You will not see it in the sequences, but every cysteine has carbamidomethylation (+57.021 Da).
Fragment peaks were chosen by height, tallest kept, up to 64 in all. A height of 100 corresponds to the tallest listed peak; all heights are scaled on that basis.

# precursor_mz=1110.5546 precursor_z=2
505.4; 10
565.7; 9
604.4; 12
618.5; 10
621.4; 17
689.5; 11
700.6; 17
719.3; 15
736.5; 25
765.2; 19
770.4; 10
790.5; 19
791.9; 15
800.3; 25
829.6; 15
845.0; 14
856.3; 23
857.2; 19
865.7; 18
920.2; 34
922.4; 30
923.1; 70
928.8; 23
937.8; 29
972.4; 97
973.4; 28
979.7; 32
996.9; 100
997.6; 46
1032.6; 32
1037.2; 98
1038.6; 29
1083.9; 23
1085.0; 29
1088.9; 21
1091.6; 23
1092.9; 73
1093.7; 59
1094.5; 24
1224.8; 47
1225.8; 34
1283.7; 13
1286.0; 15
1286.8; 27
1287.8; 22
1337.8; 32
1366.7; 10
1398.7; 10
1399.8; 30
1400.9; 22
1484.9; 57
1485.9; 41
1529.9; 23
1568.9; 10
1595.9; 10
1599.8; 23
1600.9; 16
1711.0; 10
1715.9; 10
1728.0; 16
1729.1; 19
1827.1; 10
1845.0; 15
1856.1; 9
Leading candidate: LNHQQDFIDATFTALKSDR
Match probability: 99%
Alternative assignments: none
Mods: none; Monoisotopic mass: 2219.0971 Da; Bonds covered: 12 of 18; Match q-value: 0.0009; Measured neutral mass: 2219.095 Da; Order not fixed by the main ion series: L1-H3, D9-A10, K16-R19
Peak identities: [(505.4, "y4"), (618.5, "y5"), (689.5, "y6"), (790.5, "y7"), (937.8, "y8"), (1038.6, "y9"), (1224.8, "y11"), (1337.8, "y12"), (1484.9, "y13"), (1599.8, "y14"), (1728.0, "y15"), (1856.1, "y16"), (928.8, "y16^2+"), (621.4, "b5"), (736.5, "b6"), (1283.7, "b11"), (1715.9, "b15"), (1091.6, "y10-H2O"), (1711.0, "y15-NH3"), (604.4, "b5-NH3"), (719.3, "b6-NH3"), (865.7, "b7-H2O"), (979.7, "b8-NH3"), (1827.1, "b16-NH3"), (996.9, "y17^2+ or b8"), (1225.8, "y11 isotope"), (1485.9, "y13 isotope"), (1600.9, "y14 isotope"), (1729.1, "y15 isotope")]

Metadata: Sampled organism(s): Staphylococcus aureus subsp. aureus str. Newman. The sample: strain: Newman; material: cells; medium: chemically defined medium without methionine; treatment: methionine addition after methionine deprivation; dose: 10 mM methionine. Proteins were proteolysed with trypsin. Fragments were measured at unit resolution, so match them within 0.5 m/z.